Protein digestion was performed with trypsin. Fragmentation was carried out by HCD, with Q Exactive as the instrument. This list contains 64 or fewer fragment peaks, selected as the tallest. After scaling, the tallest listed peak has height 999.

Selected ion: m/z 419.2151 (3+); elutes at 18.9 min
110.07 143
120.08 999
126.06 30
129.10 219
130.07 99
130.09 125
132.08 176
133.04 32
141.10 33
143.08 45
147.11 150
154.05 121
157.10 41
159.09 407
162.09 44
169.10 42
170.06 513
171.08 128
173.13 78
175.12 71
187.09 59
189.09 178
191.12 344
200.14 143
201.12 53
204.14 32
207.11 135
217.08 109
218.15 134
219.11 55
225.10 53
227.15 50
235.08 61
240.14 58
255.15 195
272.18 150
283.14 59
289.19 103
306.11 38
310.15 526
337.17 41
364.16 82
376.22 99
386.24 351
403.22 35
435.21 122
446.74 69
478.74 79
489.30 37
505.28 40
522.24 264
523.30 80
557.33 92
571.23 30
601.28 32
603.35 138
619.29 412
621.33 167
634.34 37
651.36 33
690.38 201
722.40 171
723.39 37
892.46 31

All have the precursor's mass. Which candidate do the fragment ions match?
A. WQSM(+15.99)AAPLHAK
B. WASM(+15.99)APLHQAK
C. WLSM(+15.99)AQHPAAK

Option C.

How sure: 0.99
Identified fragments: imm(W) at 159.09, y4 at 386.24, y1-H2O at 129.10, y7 at 722.40, y1 at 147.11, a2 at 272.18, imm(H) at 110.07, y2 at 218.15, y1-NH3 at 130.09, y3 at 289.19, y5 at 523.30, y9++ at 478.74, y9-CH4SO++ at 446.74, int PAA at 240.14, y2-NH3 at 201.12, int AQH at 337.17, int SM(+15.99)A at 306.11, y6-NH3 at 634.34, y6 at 651.36